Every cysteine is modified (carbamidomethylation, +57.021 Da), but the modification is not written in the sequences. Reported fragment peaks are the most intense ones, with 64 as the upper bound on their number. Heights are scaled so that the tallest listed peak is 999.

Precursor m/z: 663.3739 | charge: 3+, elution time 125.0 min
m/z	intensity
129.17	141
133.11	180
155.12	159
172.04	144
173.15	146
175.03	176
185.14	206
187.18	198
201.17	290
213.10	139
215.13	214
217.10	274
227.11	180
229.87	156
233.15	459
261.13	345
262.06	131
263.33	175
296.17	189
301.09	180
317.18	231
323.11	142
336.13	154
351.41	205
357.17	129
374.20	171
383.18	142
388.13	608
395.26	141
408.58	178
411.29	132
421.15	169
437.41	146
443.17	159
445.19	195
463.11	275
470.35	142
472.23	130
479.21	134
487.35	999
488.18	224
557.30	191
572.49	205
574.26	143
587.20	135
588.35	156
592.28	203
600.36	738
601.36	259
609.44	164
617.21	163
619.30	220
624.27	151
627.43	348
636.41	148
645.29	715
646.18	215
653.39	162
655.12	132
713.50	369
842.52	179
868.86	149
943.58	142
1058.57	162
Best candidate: IFLSIQDLDTEIIVAAAR
Certainty: 0.99
Modifications: none; Calculated monoisotopic mass: 1987.0990 Da; Matched intensity: 38%; Backbone bonds with an ion: 11 of 17; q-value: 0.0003; Measured neutral mass: 1987.100 Da; Residues whose order the peaks leave open: I1-F2, S4-L8
Assignments:
129.17	141	unknown
133.11	180	unknown
155.12	159	unknown
172.04	144	unknown
173.15	146	unknown
175.03	176	y1
185.14	206	unknown
187.18	198	unknown
201.17	290	unknown
213.10	139	unknown
215.13	214	unknown
217.10	274	unknown
227.11	180	unknown
229.87	156	unknown
233.15	459	a2
261.13	345	b2
262.06	131	unknown
263.33	175	unknown
296.17	189	unknown
301.09	180	unknown
317.18	231	y3
323.11	142	unknown
336.13	154	unknown
351.41	205	unknown
357.17	129	y7 2+ or b3-NH3
374.20	171	b3
383.18	142	unknown
388.13	608	y4
395.26	141	unknown
408.58	178	unknown
411.29	132	unknown
421.15	169	unknown
437.41	146	unknown
443.17	159	unknown
445.19	195	unknown
463.11	275	unknown
470.35	142	unknown
472.23	130	y9 2+
479.21	134	unknown
487.35	999	y5
488.18	224	y5 iso1
557.30	191	unknown
572.49	205	unknown
574.26	143	b5 or b10 2+
587.20	135	unknown
588.35	156	unknown
592.28	203	unknown
600.36	738	y6
601.36	259	y6 iso1
609.44	164	unknown
617.21	163	unknown
619.30	220	unknown
624.27	151	unknown
627.43	348	unknown
636.41	148	unknown
645.29	715	unknown
646.18	215	unknown
653.39	162	unknown
655.12	132	unknown
713.50	369	y7
842.52	179	y8
868.86	149	unknown
943.58	142	y9
1058.57	162	y10

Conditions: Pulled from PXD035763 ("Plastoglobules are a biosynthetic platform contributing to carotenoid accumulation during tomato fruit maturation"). The origin of the sample is Solanum lycopersicum. Digestion enzyme: trypsin. The experiment used Orbitrap Exploris 480 as its mass spectrometer. Fragment tolerance: 0.5 m/z.